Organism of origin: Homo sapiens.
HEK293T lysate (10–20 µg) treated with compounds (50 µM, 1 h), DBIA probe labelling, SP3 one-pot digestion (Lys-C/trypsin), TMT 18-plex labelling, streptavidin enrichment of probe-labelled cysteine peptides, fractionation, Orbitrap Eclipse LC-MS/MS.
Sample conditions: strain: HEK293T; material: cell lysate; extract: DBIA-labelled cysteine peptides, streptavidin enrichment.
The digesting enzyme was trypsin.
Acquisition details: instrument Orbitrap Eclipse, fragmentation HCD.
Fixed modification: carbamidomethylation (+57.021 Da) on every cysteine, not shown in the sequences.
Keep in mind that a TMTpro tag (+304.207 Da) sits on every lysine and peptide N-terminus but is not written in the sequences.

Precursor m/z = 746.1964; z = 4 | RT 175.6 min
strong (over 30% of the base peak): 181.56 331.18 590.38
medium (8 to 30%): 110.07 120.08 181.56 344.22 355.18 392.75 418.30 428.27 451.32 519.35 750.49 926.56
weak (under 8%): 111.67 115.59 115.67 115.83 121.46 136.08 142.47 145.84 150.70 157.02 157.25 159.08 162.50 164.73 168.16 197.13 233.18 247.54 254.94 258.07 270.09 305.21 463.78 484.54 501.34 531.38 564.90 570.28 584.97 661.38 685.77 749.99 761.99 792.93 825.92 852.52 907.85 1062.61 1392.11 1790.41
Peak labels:
451.32  y1
749.99  y10++
418.30  b1
519.35  b2
590.38  b3
926.56  b7
501.34  b2-H2O
110.07  imm(H)
120.08  imm(F)
305.21  tag ion
750.49  y10++ iso1
Best candidate: LTAPPAAFLCHLDNLLRPLLK - high
Modifications: only the fixed ones
Calculated monoisotopic mass: 2980.7545 Da
Precursor error: +0.7 ppm
Share of listed intensity explained: 29%
Observed mass: 2980.756 Da
Order not fixed by the main ion series: P4-A7, F8-H11, L12-L20